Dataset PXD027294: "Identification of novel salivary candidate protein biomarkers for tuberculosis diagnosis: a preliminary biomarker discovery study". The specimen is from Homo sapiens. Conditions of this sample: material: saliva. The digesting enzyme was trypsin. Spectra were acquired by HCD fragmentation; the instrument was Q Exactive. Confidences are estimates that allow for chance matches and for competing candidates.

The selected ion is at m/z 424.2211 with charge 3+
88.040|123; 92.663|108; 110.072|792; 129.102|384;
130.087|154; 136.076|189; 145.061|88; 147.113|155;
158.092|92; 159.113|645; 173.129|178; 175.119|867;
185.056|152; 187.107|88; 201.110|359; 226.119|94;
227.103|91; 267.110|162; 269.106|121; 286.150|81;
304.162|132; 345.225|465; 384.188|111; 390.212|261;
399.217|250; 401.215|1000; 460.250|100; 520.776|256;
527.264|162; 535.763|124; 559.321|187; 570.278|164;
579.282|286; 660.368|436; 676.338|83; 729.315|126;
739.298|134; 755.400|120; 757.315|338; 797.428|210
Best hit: ISGSEHTVDGIR
Confidence: highly likely, 90%
Modifications: none
Chemical formula: C52H87N17O20
Explained intensity: 48%
Backbone bonds with an ion: 8 of 11
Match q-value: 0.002
Protein match: Carbonic anhydrase 6 (CA6, P23280)
Location: 121-132
Order not shown by the fragments: G3-E5, G10-I11
Peaks accounted for: y1 = 175.119, y3 = 345.225, y4 = 460.250, y5 = 559.321, y6 = 660.368, y7 = 797.428, y7(2+) = 399.217, y10(2+) = 535.763, y11(2+) = 579.282, y1-NH3 = 158.092, y7-H2O(2+) = 390.212, y11-H2O(2+) = 570.278, a2 = 173.129, int SG = 145.061, int EH = 267.110, imm D = 88.040, imm H = 110.072